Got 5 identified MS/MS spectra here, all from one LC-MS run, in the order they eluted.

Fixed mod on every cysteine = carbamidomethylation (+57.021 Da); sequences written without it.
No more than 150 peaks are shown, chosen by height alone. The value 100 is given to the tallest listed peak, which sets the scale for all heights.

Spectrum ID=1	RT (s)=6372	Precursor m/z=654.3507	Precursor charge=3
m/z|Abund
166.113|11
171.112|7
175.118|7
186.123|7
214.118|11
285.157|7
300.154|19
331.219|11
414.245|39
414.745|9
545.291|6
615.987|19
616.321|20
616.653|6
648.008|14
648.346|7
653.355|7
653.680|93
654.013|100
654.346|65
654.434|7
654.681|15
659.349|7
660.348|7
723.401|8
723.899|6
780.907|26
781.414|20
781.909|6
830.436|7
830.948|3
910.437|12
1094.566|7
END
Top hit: LGEVDKIDFDGVKPDRR picked at isotope +2 (prob. 0.99)
Peak labels:
175.118 y1
331.219 y2
166.113 y2²⁺
414.245 y7²⁺
545.291 y9²⁺
659.349 y11²⁺
780.907 y13²⁺
830.436 y14²⁺
615.987 y16³⁺
171.112 b2
300.154 b3
648.008 precursor-NH3³⁺
653.680 precursor³⁺
414.745 y7²⁺ 13C
616.321 y16³⁺ 13C
616.653 y16³⁺ 13C2
648.346 precursor-NH3³⁺ 13C
654.013 precursor³⁺ 13C
654.346 precursor³⁺ 13C2
654.681 precursor³⁺ 13C3
781.414 y13²⁺ 13C
781.909 y13²⁺ 13C2

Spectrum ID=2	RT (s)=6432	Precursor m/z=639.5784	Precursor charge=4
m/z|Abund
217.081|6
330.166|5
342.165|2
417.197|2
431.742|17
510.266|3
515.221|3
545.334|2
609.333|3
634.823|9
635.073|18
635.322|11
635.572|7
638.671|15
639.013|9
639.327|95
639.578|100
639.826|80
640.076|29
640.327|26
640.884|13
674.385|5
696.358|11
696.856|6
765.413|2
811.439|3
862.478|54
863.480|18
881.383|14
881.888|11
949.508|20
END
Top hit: GRDGETRFYPLVHNTHESGILR picked at isotope +1 (prob. 0.90)
Peak labels:
545.334 y5
674.385 y6
811.439 y7
515.221 b5
696.358 b12²⁺
510.266 b13³⁺
634.823 precursor-H2O⁴⁺
635.073 precursor-NH3⁴⁺
639.327 precursor⁴⁺
635.322 precursor-NH3⁴⁺ 13C
635.572 precursor-NH3⁴⁺ 13C2
639.578 precursor⁴⁺ 13C
639.826 precursor⁴⁺ 13C2
640.076 precursor⁴⁺ 13C3
696.856 b12²⁺ 13C

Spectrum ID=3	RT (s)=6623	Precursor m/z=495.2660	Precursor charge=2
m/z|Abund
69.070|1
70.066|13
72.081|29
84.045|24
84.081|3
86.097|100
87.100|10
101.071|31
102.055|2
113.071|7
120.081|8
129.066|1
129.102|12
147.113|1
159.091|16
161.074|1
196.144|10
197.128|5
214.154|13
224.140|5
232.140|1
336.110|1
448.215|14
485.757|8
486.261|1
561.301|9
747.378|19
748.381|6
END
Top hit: QIWLSEGR picked at isotope +1 (prob. 0.98)
Peak labels:
232.140 y2
448.215 y4
561.301 y5
747.378 y6
224.140 b2-H2O
101.071 a1
214.154 a2
485.757 precursor-H2O²⁺
84.045 imm E-H2O
86.097 imm L/I
102.055 imm E
159.091 imm W
87.100 imm L/I 13C
486.261 precursor-H2O²⁺ 13C
748.381 y6 13C

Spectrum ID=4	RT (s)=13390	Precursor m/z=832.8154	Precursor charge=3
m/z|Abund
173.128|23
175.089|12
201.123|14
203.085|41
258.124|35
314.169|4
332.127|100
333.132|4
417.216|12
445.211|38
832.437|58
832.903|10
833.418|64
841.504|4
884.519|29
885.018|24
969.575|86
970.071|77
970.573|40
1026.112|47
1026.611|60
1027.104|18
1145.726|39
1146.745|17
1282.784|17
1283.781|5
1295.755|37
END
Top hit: MAEIIGLSGLEVHPLVLATYLKK picked at isotope +1 (prob. 0.90)
Peak labels:
1145.726 y10
1282.784 y11
884.519 y16²⁺
969.575 y18²⁺
1026.112 y19²⁺
203.085 b2
332.127 b3
445.211 b4
175.089 a2
417.216 a4
173.128 internal-LS-CO
201.123 internal-LS
314.169 internal-AEI
333.132 b3 13C
885.018 y16²⁺ 13C
970.071 y18²⁺ 13C
970.573 y18²⁺ 13C2
1026.611 y19²⁺ 13C
1027.104 y19²⁺ 13C2
1283.781 y11 13C

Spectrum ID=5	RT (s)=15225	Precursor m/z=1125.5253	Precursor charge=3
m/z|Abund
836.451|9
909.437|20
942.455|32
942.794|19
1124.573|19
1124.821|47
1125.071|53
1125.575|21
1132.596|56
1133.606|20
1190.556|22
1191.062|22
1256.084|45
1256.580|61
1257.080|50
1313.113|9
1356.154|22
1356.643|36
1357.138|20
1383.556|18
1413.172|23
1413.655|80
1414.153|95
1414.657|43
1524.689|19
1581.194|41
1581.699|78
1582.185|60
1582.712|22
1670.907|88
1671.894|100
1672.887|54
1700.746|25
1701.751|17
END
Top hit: VLDGYDSLMTTNLLHGFLWQNGEAMNYDR picked at isotope +1 (prob. 0.90)
Peak labels:
1383.556 y11
1700.746 y14
1190.556 y20²⁺
1256.084 y21²⁺
1356.154 y23²⁺
1413.655 y24²⁺
1581.194 y27²⁺
1191.062 y20²⁺ 13C
1256.580 y21²⁺ 13C
1257.080 y21²⁺ 13C2
1414.153 y24²⁺ 13C
1414.657 y24²⁺ 13C2
1581.699 y27²⁺ 13C
1701.751 y14 13C

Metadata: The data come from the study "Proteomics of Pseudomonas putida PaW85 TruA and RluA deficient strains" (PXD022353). Organism of origin: Pseudomonas putida KT2440. Sample details: strain: PaW85 (KT2440 isogenic); material: whole cells; genotype: wild type; medium: M9 glucose + casamino acids; time: mid-log phase. Proteins were cut into peptides with trypsin. Run on LTQ Orbitrap XL.